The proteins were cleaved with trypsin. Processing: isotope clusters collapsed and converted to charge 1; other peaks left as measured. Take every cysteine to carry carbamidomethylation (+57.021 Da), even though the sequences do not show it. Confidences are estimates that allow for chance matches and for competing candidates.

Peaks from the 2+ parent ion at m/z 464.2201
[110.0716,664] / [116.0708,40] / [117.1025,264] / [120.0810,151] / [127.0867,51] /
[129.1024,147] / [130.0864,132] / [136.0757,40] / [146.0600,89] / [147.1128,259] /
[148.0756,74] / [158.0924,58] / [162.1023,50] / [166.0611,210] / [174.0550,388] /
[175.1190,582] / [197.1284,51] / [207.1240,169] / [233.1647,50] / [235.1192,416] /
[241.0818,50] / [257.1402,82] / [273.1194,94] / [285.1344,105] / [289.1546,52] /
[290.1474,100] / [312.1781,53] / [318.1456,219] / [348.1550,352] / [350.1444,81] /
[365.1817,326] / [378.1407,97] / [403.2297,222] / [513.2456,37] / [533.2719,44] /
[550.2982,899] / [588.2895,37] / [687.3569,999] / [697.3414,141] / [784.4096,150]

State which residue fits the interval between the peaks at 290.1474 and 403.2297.
That is a gap of 113.0823, so it matches leucine or isoleucine (L/I) (residue mass 113.0841).

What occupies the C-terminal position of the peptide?
R = arginine.

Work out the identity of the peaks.
y1 175.1190, y2 290.1474, y3 403.2297, y4 550.2982, y5 687.3569, y6 784.4096, b2 241.0818, b3 378.1407, y1-NH3 158.0924, y2-NH3 273.1194, y4-NH3 533.2719, a3 350.1444, internal PH-CO 207.1240, internal PH 235.1192, internal HF-CO 257.1402, internal HF 285.1344, internal HFLD 513.2456, H immonium 110.0716, F immonium 120.0810

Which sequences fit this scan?
1) [Formyl]-DPHFLDR: 90%

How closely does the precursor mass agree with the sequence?
The computed m/z is 464.2196; the error is therefore +1.1 ppm.

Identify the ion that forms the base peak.
m/z: 687.3569 | Ion: y5 | Description: the last 5 residues (HFLDR), charge 1+

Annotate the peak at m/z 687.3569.
The identity of the m/z 687.3569 peak is y5: the last 5 residues (HFLDR), charge 1+.

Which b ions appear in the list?
b2 and b3.